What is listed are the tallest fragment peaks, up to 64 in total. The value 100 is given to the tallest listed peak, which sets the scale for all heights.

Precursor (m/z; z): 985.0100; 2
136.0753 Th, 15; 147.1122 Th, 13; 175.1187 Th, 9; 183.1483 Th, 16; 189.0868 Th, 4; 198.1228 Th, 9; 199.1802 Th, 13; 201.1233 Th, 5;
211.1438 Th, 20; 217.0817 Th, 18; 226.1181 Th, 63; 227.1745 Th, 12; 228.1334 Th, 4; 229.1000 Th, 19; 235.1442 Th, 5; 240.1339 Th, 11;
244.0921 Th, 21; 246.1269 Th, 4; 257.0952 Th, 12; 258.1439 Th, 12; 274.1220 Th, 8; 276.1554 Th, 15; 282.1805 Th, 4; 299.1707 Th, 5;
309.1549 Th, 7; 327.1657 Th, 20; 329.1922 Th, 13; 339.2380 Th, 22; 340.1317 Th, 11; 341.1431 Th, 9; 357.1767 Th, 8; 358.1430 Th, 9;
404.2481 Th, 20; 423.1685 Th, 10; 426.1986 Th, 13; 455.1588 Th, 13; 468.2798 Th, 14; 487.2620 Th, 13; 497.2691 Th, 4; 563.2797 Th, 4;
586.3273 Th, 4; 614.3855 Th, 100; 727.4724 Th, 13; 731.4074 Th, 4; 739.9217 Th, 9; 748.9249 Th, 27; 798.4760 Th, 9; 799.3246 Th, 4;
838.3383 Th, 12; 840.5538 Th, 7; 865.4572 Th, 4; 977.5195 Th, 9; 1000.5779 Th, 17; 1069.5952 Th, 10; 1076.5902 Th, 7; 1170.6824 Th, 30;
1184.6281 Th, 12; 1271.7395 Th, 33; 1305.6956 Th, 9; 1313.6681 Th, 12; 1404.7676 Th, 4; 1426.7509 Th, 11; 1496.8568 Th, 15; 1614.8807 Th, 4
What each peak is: none made
Peptide call: not identified
Measured neutral mass: 1968.005 Da

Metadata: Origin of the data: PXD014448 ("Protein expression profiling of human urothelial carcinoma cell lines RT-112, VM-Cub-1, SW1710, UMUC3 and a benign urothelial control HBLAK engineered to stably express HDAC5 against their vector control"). Organism: Homo sapiens. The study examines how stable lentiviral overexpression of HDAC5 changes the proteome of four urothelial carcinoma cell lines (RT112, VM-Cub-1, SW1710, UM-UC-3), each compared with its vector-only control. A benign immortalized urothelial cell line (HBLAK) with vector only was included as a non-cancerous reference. Recorded for this sample: strain: RT-112; material: cultured cells; genotype: HDAC5 overexpression (lentiviral); health: urothelial carcinoma; medium: DMEM GlutaMAX with 10% fetal calf serum. Proteolytic enzyme: trypsin. The mass spectrometer used was Q Exactive, with HCD as the fragmentation method.